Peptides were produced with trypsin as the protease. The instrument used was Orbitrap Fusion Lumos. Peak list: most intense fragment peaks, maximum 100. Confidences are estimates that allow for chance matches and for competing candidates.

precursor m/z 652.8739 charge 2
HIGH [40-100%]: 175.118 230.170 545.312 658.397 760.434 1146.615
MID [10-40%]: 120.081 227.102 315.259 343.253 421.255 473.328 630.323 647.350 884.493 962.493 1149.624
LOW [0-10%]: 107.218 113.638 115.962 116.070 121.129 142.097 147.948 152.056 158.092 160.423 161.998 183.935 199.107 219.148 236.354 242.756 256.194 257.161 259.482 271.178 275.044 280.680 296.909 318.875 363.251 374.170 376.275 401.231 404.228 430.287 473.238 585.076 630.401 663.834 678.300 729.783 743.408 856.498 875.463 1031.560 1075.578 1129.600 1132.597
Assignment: (+229.16)-ISDIPEFVR
P(correct): 99%
Mods: a TMT 6/10/11-plex tag on the N-terminus | Molecular formula: C57[13C]4H98N13[15N]O17 | Calculated monoisotopic mass: 1303.7339 Da | Mass error: -0.5 ppm | Share of listed intensity explained: 74% | Bonds covered: 7 of 8 | Neutral mass: 1303.733 Da
Marked peaks:
175.12 y1
421.26 y3
647.35 y5
760.43 y6
875.46 y7
962.49 y8
343.25 b1
430.29 b2
545.31 b3
658.40 b4
884.49 b6
1031.56 b7
158.09 y1-NH3
257.16 y2-NH3
404.23 y3-NH3
630.32 y5-NH3
743.41 y6-NH3
473.24 y8-NH3(2+)
315.26 a1
630.40 a4
856.50 a6
199.11 int PE-CO
227.10 int PE
374.17 int PEF
120.08 imm. F
230.17 cleaved tag